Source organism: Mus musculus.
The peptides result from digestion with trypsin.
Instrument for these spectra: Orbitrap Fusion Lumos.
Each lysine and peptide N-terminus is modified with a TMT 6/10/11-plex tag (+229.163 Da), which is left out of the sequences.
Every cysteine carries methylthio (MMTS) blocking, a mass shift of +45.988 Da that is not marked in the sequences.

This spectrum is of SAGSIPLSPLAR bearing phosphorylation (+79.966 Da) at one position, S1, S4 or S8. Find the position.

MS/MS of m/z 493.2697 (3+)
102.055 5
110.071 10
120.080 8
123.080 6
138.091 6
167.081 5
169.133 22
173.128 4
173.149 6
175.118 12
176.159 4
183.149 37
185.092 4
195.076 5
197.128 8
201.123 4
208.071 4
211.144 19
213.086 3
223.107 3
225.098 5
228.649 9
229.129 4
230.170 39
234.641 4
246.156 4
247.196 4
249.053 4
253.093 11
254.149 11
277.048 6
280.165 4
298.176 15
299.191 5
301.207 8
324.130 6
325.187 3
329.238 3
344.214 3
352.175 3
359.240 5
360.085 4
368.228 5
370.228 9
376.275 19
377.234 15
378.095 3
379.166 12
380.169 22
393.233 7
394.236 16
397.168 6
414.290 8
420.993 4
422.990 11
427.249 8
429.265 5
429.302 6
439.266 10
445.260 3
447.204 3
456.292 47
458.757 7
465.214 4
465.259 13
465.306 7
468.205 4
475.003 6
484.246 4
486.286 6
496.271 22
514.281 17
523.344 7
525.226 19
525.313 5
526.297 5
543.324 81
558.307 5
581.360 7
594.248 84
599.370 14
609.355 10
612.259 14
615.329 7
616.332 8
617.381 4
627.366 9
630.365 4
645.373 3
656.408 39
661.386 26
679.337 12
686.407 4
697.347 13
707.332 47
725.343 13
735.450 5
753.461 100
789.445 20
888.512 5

ion(s): b1 at 397.168, b2 at 468.205 and b3 at 525.226 | fits: S1 | does not fit: S4. S1, not S8, is consistent with y5 at 543.324, y6 at 656.408 and y7 at 753.461. Result: site S1, S(ph)AGSIPLSPLAR.

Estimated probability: 99%
Assigned peaks:
| m/z | ion |
|---|---|
| 175.118 | y1 +R |
| 246.156 | y2 +A |
| 359.240 | y3 +L |
| 456.292 | y4 +P |
| 228.649 | y4^2+ |
| 543.324 | y5 +S |
| 656.408 | y6 +L |
| 753.461 | y7 +P |
| 377.234 | y7^2+ |
| 397.168 | b1 +S(ph) |
| 468.205 | b2 +A |
| 525.226 | b3 +G |
| 612.259 | b4 +S |
| 725.343 | b5 +I |
| 229.129 | y2-NH3 |
| 439.266 | y4-NH3 |
| 525.313 | y5-H2O |
| 526.297 | y5-NH3 |
| 735.450 | y7-H2O |
| 368.228 | y7-H2O^2+ |
| 370.228 | b2-H3PO4 |
| 427.249 | b3-H3PO4 |
| 514.281 | b4-H3PO4 |
| 594.248 | b4-H2O |
| 627.366 | b5-H3PO4 |
| 707.332 | b5-H2O |
| 697.347 | a5 |
| 167.081 | int SP-H2O |
| 173.128 | int SI-CO |
| 183.149 | int IP-CO |
| 185.092 | int SP |
| 201.123 | int SI |
| 211.144 | int IP |
| 280.165 | int SIP-H2O |
| 298.176 | int SIP |
| 230.170 | whole tag |